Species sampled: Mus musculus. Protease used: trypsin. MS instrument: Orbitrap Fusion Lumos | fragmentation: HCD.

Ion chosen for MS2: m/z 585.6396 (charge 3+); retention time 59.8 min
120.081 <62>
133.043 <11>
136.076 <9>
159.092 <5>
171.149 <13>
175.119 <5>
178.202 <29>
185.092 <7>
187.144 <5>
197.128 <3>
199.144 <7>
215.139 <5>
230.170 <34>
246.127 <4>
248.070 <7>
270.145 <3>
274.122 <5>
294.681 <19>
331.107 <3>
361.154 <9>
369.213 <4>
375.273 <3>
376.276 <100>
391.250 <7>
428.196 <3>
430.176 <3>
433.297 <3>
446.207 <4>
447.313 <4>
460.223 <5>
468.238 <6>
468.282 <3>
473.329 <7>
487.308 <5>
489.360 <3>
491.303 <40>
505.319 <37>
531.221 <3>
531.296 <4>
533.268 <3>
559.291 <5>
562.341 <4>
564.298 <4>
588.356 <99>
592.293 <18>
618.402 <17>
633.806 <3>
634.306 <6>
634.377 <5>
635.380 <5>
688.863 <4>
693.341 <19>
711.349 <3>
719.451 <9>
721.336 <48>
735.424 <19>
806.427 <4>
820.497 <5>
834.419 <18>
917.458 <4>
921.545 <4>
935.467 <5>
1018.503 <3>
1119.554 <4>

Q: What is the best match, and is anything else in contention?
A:
- VVSC(cam)LSTC(cam)IFPDK(tmt) 0.99

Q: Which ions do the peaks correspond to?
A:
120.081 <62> immonium F
133.043 <11> immonium C(cam)
136.076 <9> none
159.092 <5> none
171.149 <13> a(2)
175.119 <5> none
178.202 <29> none
185.092 <7> none
187.144 <5> none
197.128 <3> none
199.144 <7> b(2)
215.139 <5> none
230.170 <34> tag ion
246.127 <4> internal C(cam)L-CO
248.070 <7> internal SC(cam)
270.145 <3> none
274.122 <5> internal C(cam)L
294.681 <19> y(3)^2
331.107 <3> none
361.154 <9> internal SC(cam)L
369.213 <4> none
375.273 <3> none
376.276 <100> y(1)
391.250 <7> none
428.196 <3> b(4)-H2O
430.176 <3> none
433.297 <3> none
446.207 <4> b(4)
447.313 <4> none
460.223 <5> internal VSC(cam)L
468.238 <6> none
468.282 <3> none
473.329 <7> none
487.308 <5> none
489.360 <3> none
491.303 <40> y(2)
505.319 <37> none
531.221 <3> none
531.296 <4> a(5)
533.268 <3> none
559.291 <5> b(5)
562.341 <4> none
564.298 <4> none
588.356 <99> y(3)
592.293 <18> none
618.402 <17> none
633.806 <3> none
634.306 <6> none
634.377 <5> none
635.380 <5> none
688.863 <4> none
693.341 <19> none
711.349 <3> none
719.451 <9> none
721.336 <48> none
735.424 <19> y(4)
806.427 <4> none
820.497 <5> none
834.419 <18> none
917.458 <4> none
921.545 <4> none
935.467 <5> none
1018.503 <3> none
1119.554 <4> none

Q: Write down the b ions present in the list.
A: b2, b4 and b5.

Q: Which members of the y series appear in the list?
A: y1, y2, y3 and y4.

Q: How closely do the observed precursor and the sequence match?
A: The theoretical value, m/z 585.6388, yields a relative error of +1.4 ppm.